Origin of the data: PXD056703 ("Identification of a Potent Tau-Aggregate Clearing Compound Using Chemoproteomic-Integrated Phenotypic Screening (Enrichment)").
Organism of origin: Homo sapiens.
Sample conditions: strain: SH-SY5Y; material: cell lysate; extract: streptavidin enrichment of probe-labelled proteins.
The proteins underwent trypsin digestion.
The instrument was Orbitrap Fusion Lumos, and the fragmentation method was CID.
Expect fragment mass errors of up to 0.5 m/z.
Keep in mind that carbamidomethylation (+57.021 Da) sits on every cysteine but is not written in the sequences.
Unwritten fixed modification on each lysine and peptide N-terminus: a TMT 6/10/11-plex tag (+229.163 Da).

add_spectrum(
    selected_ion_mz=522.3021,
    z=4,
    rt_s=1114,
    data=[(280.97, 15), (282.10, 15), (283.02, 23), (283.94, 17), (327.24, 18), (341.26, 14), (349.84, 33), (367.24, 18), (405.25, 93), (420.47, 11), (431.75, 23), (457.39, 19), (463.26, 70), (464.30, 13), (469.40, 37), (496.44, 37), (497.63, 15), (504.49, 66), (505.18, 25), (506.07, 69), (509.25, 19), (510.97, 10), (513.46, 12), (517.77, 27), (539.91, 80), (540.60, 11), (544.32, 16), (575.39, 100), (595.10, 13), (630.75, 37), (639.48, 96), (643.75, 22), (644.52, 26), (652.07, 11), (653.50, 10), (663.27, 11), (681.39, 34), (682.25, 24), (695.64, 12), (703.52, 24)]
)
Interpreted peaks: 341.26 (b4++), 405.25 (b5++), 457.39 (b2+), 469.40 (b6++ or y8+++), 544.32 (b3+), 575.39 (y6++), 639.48 (y7++), 681.39 (b4+), 703.52 (y8++)
Likeliest peptide: VQSHQQASEEKK (prob. 99%)
Mods: only the fixed ones
Chemical formula: C81[13C]12H155N22[15N]3O28
Bond coverage: 5 of 11
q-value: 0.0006
Protein match: Mitotic checkpoint serine/threonine-protein kinase BUB1 beta (BUB1B, O60566)
Species: Homo sapiens
Order not shown by the fragments: V1-Q2, A7-K12